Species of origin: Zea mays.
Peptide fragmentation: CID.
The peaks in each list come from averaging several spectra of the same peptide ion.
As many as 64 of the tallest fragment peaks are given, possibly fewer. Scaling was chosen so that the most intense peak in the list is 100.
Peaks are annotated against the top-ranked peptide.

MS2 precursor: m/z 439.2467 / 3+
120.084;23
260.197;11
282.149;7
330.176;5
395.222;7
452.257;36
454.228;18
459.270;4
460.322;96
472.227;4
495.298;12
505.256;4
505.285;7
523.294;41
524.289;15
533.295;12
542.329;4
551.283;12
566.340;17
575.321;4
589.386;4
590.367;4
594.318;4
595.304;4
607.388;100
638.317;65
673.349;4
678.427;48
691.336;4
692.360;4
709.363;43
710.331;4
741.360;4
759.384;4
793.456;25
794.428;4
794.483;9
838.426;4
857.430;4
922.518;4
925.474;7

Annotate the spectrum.
260.197: y2
460.322: y4
607.388: y5
678.427: y6
793.456: y7
566.340: y11++
282.149: b3
452.257: b5
523.294: b6
638.317: b7
709.363: b8
589.386: y5-H2O
590.367: y5-NH3
505.285: b6-H2O
838.426: b9-H2O
495.298: a6
551.283: internal-PPLGAD
120.084: imm F
524.289: b6 isotope

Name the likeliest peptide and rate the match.
* SPPLGADAFSLLK - 0.98

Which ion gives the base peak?
m/z 607.388 is assigned as y5, that is, the last 5 residues (FSLLK), charge 1+.